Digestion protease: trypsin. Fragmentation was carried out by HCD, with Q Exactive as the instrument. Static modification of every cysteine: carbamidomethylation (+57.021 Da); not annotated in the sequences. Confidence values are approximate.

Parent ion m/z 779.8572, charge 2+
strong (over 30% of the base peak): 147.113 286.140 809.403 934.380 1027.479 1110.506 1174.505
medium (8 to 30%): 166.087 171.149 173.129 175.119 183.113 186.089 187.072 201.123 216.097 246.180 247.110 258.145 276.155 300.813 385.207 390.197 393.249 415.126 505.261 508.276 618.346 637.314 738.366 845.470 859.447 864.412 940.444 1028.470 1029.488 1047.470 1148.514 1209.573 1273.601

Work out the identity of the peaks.
286.140 is b3+ | 1027.479 is y9+ | 147.113 is y1+ | 1174.505 is y10+ | 809.403 is y7+ | 1110.506 is y10-CH4SO+ | 258.145 is a3+ | 940.444 is y8+ | 738.366 is y6+ | 385.207 is b4+ | 187.072 is b2+ | 247.110 is internal VM(+15.99) | 508.276 is y4+ | 393.249 is y3+ | 246.180 is y2+ | 1209.573 is y11-CH4SO+ | 637.314 is y5+

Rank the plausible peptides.
  ADVVM(+15.99)SMATEDFVK - high, 99%

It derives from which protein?
Hydroxysteroid dehydrogenase-like protein 2 (Hsdl2, Q4V8F9), residues 471 to 484 (not unique: other genes encoding it, 1).